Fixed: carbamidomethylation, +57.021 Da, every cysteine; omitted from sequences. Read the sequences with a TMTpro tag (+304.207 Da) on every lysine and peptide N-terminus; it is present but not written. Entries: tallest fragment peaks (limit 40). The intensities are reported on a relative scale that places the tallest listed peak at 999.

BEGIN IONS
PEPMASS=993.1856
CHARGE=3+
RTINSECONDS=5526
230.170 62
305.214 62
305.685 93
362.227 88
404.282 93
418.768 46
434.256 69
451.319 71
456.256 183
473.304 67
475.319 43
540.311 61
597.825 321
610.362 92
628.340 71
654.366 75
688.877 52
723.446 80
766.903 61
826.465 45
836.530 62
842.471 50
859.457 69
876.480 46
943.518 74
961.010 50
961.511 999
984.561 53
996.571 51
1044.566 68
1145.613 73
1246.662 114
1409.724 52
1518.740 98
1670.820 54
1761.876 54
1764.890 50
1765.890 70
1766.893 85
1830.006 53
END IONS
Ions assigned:
- 456.26: y4
- 628.34: y6 +TA
- 842.47: y8 +TI
- 943.52: y9 +T
- 1044.57: y10 +T
- 1145.61: y11 +T
- 1246.66: y12 +T
- 1409.72: y13 +Y
- 1670.82: y16 +SSS
- 473.30: b2 +PA
- 610.36: b3 +H
- 305.69: b3++
- 723.45: b4 +L
- 362.23: b4++
- 836.53: b5 +L
- 418.77: b5++
- 540.31: b7++ +QD
- 597.83: b8++ +D
- 654.37: b9++ +I
- 1765.89: y17-H2O
- 688.88: b10-H2O++
- 305.21: cleaved tag
- 1766.89: y17-H2O isotope
Call: PAHLLQDDISSSYTTTTTITAPPSR [very strong, 99%]
Modifications: only the fixed ones
Share of listed intensity explained: 50%
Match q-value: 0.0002
Organism: Homo sapiens

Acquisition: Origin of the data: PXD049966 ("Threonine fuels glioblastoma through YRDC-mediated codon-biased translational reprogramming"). The sample was obtained from Homo sapiens. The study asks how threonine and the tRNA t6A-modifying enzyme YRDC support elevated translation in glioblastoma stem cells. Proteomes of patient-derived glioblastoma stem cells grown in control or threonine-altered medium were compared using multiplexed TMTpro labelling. Sample details: strain: GSC456; material: glioblastoma stem cells; health: glioblastoma; fraction: 04. The protease used was trypsin. Instrument used: Orbitrap Fusion Lumos. Fragmentation used: HCD.